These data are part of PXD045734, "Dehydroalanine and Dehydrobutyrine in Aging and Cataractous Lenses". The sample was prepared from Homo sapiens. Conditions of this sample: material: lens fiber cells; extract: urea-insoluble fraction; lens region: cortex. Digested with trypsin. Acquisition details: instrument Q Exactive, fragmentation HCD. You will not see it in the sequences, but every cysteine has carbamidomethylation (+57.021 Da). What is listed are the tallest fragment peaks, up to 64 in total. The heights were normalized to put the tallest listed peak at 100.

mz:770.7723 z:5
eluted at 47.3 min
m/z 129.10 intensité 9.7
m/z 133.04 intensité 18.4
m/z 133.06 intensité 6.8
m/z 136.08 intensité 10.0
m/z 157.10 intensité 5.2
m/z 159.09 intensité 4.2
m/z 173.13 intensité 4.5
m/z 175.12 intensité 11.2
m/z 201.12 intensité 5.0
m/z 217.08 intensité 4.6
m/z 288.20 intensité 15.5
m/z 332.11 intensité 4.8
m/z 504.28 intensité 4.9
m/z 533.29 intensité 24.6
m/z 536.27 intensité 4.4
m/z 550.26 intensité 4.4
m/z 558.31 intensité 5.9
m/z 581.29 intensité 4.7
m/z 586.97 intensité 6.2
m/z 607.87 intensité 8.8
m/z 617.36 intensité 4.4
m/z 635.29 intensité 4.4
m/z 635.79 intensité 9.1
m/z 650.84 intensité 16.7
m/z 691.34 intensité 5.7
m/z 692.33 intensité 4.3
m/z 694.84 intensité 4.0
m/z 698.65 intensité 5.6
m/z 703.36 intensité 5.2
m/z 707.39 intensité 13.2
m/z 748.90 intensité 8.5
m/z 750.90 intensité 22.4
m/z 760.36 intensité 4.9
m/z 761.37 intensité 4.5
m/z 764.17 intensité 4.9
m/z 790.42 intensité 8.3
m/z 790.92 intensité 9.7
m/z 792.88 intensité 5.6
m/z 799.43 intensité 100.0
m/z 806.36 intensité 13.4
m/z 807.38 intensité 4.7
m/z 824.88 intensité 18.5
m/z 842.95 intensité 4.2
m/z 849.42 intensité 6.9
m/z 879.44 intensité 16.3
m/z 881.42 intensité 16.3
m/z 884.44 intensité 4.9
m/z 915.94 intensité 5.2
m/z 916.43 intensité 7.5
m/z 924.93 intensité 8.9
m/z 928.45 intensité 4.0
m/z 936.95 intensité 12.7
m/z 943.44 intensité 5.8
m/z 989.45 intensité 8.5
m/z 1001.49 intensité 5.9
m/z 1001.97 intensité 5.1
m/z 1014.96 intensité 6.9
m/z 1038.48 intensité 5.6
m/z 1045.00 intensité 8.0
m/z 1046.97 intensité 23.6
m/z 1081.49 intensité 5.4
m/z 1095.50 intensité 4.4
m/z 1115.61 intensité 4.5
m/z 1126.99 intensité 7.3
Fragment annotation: 175.12 y1 +R, 288.20 y2 +I, 504.28 y4 +SE, 617.36 y5 +L, 650.84 y10^2+, 707.39 y11^2+ +I, 750.90 y12^2+ +S, 799.43 y13^2+ +P, 533.29 y13^3+, 879.44 y14^2+ +C, 936.95 y15^2+ +D, 1001.49 y16^2+ +E, 1045.00 y17^2+ +S, 691.34 b5, 806.36 b6 +D, 943.44 b7 +H, 536.27 b8^2+ +K, 694.84 b11^2+ +GLM[Oxidation], 760.36 b12^2+ +M, 824.88 b13^2+ +E, 550.26 b13^3+, 881.42 b14^2+ +L, 924.93 b15^2+ +S, 989.45 b16^2+ +E, 1046.97 b17^2+ +D, 1126.99 b18^2+ +C, 790.42 y13-H2O^2+, 790.92 y13-NH3^2+, 928.45 y15-NH3^2+, 915.94 b15-H2O^2+, 916.43 b15-NH3^2+, 173.13 int LS-CO, 201.12 int LS, 217.08 int SE, 332.11 int SED, 133.04 immonium C(cam), 136.08 immonium Y
Interpretation: LYEREDHKGLM[Oxidation]MELSEDCPSIQDRFHLSEIR 80% or LYEREDHKGLMM[Oxidation]ELSEDCPSIQDRFHLSEIR 15%
The doubt is over which residue is modified.
Protein match: Gamma-crystallin C (CRYGC, P07315) | Position in protein: 92-122 | Taxon: Homo sapiens | Neutral mass: 3848.825 Da